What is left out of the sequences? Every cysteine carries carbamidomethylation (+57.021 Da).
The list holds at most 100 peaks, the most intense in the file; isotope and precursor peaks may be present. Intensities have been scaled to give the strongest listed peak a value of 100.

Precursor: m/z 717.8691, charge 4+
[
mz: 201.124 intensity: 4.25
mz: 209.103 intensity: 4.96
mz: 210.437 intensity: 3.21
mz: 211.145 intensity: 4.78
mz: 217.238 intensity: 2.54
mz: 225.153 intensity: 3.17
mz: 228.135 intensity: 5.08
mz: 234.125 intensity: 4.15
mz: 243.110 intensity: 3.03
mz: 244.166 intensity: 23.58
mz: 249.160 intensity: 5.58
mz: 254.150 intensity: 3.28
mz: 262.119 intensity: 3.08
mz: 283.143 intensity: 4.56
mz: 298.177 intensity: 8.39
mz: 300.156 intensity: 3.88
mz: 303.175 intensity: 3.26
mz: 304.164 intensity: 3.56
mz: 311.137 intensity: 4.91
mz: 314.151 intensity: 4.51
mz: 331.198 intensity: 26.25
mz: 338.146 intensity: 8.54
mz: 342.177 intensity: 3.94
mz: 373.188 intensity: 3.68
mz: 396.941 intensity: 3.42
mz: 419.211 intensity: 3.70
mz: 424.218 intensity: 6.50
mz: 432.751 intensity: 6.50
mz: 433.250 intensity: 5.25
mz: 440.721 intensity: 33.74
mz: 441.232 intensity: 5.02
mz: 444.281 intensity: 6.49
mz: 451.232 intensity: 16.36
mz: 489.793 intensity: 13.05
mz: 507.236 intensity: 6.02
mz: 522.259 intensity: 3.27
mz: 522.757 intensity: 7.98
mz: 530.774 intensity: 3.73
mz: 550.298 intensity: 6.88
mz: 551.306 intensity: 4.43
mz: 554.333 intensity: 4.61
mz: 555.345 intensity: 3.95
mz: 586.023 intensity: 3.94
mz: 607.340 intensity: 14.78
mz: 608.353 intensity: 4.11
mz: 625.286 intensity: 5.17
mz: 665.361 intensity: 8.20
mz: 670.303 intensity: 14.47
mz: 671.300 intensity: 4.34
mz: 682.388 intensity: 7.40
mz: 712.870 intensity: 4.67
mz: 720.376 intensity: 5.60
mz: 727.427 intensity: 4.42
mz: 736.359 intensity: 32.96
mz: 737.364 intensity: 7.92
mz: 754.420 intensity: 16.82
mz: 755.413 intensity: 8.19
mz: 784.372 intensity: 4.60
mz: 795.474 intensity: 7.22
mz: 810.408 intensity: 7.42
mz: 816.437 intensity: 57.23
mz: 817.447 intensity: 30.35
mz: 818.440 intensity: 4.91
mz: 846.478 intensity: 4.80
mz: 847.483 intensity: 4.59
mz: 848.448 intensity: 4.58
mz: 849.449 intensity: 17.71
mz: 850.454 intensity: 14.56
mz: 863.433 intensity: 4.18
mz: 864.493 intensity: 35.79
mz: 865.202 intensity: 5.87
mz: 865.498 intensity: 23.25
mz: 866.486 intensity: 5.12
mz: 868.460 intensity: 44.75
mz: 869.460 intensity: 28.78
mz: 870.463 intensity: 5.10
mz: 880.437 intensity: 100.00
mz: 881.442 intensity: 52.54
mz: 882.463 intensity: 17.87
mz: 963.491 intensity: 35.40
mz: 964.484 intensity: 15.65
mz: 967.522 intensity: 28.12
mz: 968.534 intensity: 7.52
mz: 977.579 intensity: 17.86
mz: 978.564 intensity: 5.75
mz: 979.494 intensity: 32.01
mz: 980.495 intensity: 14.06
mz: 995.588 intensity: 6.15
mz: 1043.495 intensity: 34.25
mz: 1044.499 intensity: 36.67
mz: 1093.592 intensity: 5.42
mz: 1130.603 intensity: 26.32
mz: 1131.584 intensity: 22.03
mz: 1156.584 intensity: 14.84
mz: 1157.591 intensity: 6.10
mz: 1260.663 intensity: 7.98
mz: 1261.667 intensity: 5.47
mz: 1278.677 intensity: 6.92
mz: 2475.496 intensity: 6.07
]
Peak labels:
* 244.166 = y2+
* 331.198 = y3+
* 444.281 = y4+
* 607.340 = y5+
* 754.420 = y6+
* 868.460 = y7+
* 967.522 = y8+
* 1130.603 = y9+
* 712.870 = y11++
* 209.103 = b2+
* 338.146 = b3+
* 451.232 = b4+
* 550.298 = b5+
* 304.164 = b6++
* 736.359 = b7+
* 849.449 = b8+
* 963.491 = b9+
* 530.774 = b10++
* 1260.663 = b12+
* 1131.584 = b20++
* 522.259 = b10-NH3++
* 1156.584 = b11-NH3+
* 298.177 = PLS internal
* 300.156 = GEI internal
* 551.306 = b5+ M+1
* 737.364 = b7+ M+1
* 850.454 = b8+ M+1
* 869.460 = y7+ M+1
* 870.463 = y7+ M+2
* 1157.591 = b11-NH3+ M+1
* 1261.667 = b12+ M+1
Match: AHELVGEINPLSPSFFYVNFYLSPK [50%]; else AHEIVGEINPLSPSFFYVNFYLSPK [50%]

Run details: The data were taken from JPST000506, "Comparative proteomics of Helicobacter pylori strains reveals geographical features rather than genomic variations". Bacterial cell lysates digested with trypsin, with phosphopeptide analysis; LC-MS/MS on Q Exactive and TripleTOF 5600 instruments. Conditions of this sample: organism: Helicobacter pylori. Digestion of the proteins employed trypsin.